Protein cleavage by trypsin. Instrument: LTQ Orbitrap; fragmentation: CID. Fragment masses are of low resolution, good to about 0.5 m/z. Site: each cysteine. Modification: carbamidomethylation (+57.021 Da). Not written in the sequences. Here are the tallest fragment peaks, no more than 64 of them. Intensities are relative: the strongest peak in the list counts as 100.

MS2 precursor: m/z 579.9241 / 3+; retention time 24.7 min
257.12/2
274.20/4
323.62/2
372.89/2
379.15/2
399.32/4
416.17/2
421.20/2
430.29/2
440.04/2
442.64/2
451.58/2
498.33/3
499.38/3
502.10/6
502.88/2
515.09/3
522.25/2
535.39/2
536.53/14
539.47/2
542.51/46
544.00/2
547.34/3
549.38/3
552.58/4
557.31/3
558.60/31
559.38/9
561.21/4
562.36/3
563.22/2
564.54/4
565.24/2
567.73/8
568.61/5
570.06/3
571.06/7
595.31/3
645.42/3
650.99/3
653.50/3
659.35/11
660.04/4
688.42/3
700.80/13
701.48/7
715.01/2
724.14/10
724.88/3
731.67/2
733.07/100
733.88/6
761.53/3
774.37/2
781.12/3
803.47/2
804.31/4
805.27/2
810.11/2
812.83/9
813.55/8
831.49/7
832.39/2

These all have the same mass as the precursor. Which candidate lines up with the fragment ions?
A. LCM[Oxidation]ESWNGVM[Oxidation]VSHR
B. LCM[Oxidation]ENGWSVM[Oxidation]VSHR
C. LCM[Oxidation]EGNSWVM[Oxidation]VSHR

Option B, LCM[Oxidation]ENGWSVM[Oxidation]VSHR.

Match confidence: firm
Ion assignments: b2 (274.20), y3 (399.32), b3 (421.20), y4 (498.33), y13-H2O(3+) (536.53), y13(3+) (542.51), y5 (645.42), y11(2+) (659.35), y12-H2O(2+) (724.14), y12(2+) (733.07), y13(2+) (812.83), y7 (831.49), y7 13C (832.39)